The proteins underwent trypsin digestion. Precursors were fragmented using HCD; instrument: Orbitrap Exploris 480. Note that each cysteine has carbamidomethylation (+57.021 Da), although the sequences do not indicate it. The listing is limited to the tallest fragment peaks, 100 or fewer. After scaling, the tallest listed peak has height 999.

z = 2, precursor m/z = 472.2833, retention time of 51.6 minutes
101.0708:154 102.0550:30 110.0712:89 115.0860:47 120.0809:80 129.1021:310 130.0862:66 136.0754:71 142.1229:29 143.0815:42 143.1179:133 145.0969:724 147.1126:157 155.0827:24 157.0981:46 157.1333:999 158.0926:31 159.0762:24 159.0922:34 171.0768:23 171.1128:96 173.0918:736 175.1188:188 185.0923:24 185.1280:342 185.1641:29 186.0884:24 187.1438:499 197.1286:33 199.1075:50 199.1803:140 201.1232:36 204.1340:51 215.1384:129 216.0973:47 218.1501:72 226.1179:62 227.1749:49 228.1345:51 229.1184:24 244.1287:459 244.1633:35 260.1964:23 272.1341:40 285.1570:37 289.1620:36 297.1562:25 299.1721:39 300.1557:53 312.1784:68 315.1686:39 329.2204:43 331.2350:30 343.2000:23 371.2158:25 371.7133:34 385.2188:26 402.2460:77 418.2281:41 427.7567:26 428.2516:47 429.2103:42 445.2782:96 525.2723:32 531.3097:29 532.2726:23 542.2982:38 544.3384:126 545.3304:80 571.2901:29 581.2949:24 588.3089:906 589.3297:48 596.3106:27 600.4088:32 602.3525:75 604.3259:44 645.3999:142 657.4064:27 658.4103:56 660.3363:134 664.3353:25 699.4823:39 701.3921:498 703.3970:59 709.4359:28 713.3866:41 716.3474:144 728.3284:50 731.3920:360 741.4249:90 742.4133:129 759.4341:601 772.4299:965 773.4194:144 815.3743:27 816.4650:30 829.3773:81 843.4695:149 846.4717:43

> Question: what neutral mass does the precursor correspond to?
942.552 Da; that is (m/z − 1.00728) times 2.

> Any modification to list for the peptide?
Modifications to report: none.

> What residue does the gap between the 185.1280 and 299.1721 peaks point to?
A residue mass of 114.0429, that of asparagine (N), matches the observed gap of 114.0441.

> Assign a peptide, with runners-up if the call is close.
{"ALNTVNIAK": 0.99}

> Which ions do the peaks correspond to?
y1-H2O 129.1021; y1-NH3 130.0862; y1 147.1126; a2 157.1333; b2 185.1280; y2-NH3 201.1232; y2 218.1501; NTV-H2O internal 297.1562; b3 299.1721; NTV internal 315.1686; y3 331.2350; y7-H2O++ 371.2158; y7-NH3++ 371.7133; y8-H2O++ 427.7567; y4-NH3 428.2516; NTVN internal 429.2103; y4 445.2782; y5 544.3384; b6-NH3 596.3106; y6 645.3999; y7-H2O 741.4249; y7-NH3 742.4133; y7 759.4341

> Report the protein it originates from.
Transmembrane component of ABC transporter (qatW1, Q1MDF5, Rhizobium johnstonii), residues 269 to 277 (not unique: other genes encoding it, 5).

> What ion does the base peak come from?
The signal at m/z 157.1333 corresponds to a2, namely the first 2 residues (AL), charge 1+, minus CO.

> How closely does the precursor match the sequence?
The m/z calculates to 472.2822, so the error is +2.3 ppm.